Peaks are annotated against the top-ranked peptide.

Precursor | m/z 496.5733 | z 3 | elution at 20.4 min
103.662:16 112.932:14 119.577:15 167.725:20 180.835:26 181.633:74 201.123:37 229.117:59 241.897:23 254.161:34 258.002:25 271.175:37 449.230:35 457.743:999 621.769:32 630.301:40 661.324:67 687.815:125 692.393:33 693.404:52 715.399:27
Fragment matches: y7 (661.324); y9 2+ (457.743); y12 2+ (630.301); y13 2+ (687.815); b2 (229.117); y9-NH3 2+ (449.230); a2 (201.123); internal PR (254.161)
Matches: {"IDETDPRPSSSAGR": 0.90}
Chemical formula: C59H98N20O25; Matched intensity: 78%; Cleavages seen: 4 of 13; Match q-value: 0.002; Residues the ladder does not order: E3-D5, P6-R7, P8-R14

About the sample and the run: organism=Arabidopsis thaliana. Sample details: genotype: DCS1 overexpression (YFP tag); treatment: immunoprecipitation bait DCS1 (YFP tag). The enzyme used for digestion was trypsin. Peptides were fragmented with HCD and the spectra were recorded on Orbitrap Fusion.